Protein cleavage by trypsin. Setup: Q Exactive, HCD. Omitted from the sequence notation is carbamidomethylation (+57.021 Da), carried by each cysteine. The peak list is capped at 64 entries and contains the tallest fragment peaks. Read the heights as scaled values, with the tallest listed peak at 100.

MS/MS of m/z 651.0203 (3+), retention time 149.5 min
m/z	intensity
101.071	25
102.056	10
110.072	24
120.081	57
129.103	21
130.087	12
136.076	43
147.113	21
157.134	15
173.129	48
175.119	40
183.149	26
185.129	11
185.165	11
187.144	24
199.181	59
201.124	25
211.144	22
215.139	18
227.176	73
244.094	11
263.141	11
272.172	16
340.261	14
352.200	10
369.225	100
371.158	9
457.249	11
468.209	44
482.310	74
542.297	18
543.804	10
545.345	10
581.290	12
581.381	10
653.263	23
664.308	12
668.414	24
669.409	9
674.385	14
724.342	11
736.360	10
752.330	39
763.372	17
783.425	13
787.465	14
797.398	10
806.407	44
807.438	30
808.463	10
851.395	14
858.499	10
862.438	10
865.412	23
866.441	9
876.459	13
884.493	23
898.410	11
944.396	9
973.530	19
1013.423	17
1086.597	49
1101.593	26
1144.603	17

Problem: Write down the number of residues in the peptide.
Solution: 18 residues.

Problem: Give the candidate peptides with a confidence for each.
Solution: IILPPSGEPYTDSVLPPR - secure, 99%

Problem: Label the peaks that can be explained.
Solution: 175.119: y1, 272.172: y2, 369.225: y3, 482.310: y4, 581.381: y5, 668.414: y6, 884.493: y8, 1144.603: y10, 806.407: y15(2+), 227.176: b2, 340.261: b3, 352.200: y3-17, 797.398: y15-18(2+), 199.181: a2, 371.158: internal PSGE, 468.209: internal PPSGE, 102.056: imm(E), 136.076: imm(Y)

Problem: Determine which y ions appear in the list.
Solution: y1, y2, y3, y4, y5, y6, y8, y10 and y15.